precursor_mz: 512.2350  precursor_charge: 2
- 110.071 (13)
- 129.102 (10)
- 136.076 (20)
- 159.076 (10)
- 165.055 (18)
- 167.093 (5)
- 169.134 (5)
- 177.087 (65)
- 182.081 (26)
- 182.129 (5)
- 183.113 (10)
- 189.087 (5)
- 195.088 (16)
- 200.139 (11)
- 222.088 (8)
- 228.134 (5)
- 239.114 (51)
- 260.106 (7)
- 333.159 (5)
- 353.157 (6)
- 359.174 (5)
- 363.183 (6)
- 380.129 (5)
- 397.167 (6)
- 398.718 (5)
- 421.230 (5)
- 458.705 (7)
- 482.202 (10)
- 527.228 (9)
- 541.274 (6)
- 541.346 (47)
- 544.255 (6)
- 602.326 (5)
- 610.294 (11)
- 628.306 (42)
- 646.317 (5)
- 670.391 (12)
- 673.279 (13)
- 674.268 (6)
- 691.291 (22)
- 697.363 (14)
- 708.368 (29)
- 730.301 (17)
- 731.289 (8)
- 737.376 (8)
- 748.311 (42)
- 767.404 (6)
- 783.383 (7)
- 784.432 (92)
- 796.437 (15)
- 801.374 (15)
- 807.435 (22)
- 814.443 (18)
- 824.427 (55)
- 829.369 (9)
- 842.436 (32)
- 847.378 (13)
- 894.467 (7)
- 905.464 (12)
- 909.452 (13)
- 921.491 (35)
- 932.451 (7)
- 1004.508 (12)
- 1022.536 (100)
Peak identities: y2 +SA at 177.087 | b2 +QV at 228.134 | b3 +M at 359.174 | b5 +QG at 544.255 | b6 +M[+15.9949] at 691.291 | b7 +G at 748.311 | b8 +V at 847.378 | y2-H2O at 159.076 | b5-NH3 at 527.228 | b6-H2O at 673.279 | b6-NH3 at 674.268 | b7-H2O at 730.301 | b7-NH3 at 731.289 | b8-CH4SO at 783.383 | b8-H2O at 829.369 | a2 at 200.139
ID: QVMQGM[+15.9949]GVSA
Chance of being right: 99%
Modified residues: oxidation on M6; Formula: C40H70N12O15S2; Calculated monoisotopic mass: 1022.4525 Da; Error: +2.9 ppm; Explained intensity: 22%; Organism: Homo sapiens; Neutral mass: 1022.455 Da; Stretches of unproven order: Q1-V2, Q4-G5, S9-A10
Probably mixed in: THNEPGVRL (2+, m/z 511.77): b2 at 239.114 | b3 at 353.157 | b4 at 482.202 | y5 at 541.346 | y6 at 670.391 | y7 at 784.432 | y8 at 921.491

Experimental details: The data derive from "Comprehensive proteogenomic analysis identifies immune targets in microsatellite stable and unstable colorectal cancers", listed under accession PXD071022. Source species: Homo sapiens. The sample: material: primary tumor tissue (colon); clinical group: colorectal adenocarcinoma; extract: HLA class I peptides (W6/32 immunoprecipitation). Data were acquired on peptides that had not been treated with a protease. Tandem mass spectra were obtained on Orbitrap Ascend.